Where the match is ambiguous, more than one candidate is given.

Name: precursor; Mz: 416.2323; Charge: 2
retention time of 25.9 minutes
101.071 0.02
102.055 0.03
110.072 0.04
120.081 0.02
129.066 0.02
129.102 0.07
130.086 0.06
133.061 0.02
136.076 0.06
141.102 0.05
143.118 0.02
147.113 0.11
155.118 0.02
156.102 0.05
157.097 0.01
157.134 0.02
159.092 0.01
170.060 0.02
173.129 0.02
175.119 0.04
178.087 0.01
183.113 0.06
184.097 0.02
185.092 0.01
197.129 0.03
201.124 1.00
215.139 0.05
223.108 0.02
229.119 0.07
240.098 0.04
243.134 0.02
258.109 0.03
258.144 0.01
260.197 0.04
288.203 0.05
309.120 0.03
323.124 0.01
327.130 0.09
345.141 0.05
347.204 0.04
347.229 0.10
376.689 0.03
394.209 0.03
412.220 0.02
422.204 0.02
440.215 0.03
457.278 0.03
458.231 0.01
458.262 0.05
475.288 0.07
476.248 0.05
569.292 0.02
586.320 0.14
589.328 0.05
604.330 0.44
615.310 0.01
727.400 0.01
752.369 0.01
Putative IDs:
  ELLETAR (prob. 85%)
Modifications: none
Precursor error: +0.3 ppm
Bond coverage: 4 of 6
Fragment annotation: 215.139 is a2, 476.248 is y4, 589.328 is y5, 175.119 is y1, 347.204 is y3, 102.055 is a1, 243.134 is b2

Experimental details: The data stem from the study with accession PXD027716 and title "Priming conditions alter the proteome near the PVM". The sample material stems from Mus musculus. The sample: strain: T. gondii ME49 expressing GFP and luciferase; material: bone marrow-derived dendritic cells; treatment: Toxoplasma gondii infection; time: 2 h post-infection. Digest: trypsin. Data were collected with HCD fragmentation on Q Exactive HF.